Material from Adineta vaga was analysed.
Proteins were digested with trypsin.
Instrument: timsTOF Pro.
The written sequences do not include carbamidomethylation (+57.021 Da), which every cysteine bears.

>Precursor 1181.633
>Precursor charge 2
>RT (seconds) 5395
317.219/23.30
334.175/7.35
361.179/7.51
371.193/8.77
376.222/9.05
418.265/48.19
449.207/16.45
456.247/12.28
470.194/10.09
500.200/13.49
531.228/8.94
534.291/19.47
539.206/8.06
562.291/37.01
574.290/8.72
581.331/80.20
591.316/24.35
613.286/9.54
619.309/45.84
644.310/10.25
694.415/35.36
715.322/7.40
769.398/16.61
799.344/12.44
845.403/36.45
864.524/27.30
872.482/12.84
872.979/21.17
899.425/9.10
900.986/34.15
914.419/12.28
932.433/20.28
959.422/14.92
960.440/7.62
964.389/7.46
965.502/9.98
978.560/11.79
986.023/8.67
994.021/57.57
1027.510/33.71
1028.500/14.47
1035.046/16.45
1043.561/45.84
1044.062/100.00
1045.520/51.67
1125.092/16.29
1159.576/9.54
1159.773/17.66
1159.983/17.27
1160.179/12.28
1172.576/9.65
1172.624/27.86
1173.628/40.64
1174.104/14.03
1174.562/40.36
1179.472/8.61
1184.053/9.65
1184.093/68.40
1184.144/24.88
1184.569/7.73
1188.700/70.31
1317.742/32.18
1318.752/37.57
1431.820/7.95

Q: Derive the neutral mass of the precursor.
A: Mass (neutral) 2361.251 Da, computed as (m/z − 1.00728) × 2.

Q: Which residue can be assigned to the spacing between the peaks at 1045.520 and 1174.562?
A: The residue matching the gap of 129.042 is glutamate (E), residue mass 129.043.

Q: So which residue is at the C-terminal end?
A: Lysine (K).

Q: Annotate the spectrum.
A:
317.22: y3
418.27: y4
581.33: y5
694.42: y6
864.52: y8
978.56: y9
1188.70: y11
1317.74: y12
872.48: y16++
900.99: y17++
965.50: y18++
994.02: y19++
1043.56: y20++
1125.09: y21++
376.22: b3
562.29: b5
619.31: b6
845.40: b8
932.43: b9
1045.52: b10
1174.56: b11
1035.05: y20-NH3++
914.42: b9-H2O
1027.51: b10-H2O
534.29: a5
591.32: a6
1172.62: prec-H2O++
449.21: internal YVGE
872.98: y16++ isotope
1044.06: y20++ isotope
1318.75: y12 isotope

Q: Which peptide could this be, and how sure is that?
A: IYVGEGPESIEPLNGLLYTGLK
ID confidence: 99%

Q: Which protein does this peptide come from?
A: Strictosidine synthase conserved region domain-containing protein (IZO911_LOCUS31704, A0A819E4C8, Adineta steineri), residues 101 to 122 (shared; other genes: 3).

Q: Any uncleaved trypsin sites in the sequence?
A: The peptide contains none.

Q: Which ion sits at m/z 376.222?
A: m/z 376.222 corresponds to b3, i.e. the first 3 residues (IYV), charge 1+.